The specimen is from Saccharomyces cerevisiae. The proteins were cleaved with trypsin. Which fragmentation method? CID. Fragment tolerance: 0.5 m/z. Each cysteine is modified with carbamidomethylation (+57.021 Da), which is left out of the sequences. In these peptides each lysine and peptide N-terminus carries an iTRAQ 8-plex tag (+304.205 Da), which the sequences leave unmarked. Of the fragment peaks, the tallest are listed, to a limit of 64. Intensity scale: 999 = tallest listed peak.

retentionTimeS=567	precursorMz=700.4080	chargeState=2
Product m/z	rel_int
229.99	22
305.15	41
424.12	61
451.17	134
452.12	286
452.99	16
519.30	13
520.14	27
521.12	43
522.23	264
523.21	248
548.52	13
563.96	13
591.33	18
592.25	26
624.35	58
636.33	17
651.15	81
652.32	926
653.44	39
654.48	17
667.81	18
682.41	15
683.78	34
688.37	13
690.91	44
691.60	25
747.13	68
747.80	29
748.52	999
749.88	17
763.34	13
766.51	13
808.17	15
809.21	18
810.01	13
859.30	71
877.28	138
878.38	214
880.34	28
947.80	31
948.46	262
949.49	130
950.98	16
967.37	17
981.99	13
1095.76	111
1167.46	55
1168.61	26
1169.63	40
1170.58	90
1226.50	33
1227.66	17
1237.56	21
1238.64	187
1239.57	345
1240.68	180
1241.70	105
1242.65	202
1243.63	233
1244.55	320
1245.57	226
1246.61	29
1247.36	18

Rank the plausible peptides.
{"FAEPEAK": "99%"}

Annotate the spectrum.
451.17 (y1), 522.23 (y2), 651.15 (y3), 748.52 (y4), 877.28 (y5), 948.46 (y6), 452.12 (b1), 652.32 (b3), 878.38 (b5), 859.30 (y5-H2O), 424.12 (a1), 624.35 (a3), 452.99 (b1 iso1), 653.44 (b3 iso1)

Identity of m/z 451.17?
m/z 451.17 is labelled y1, which refers to the last residue (K), charge 1+.

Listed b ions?
b1, b3 and b5.

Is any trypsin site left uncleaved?
Zero missed sites.

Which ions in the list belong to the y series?
y1, y2, y3, y4, y5 and y6.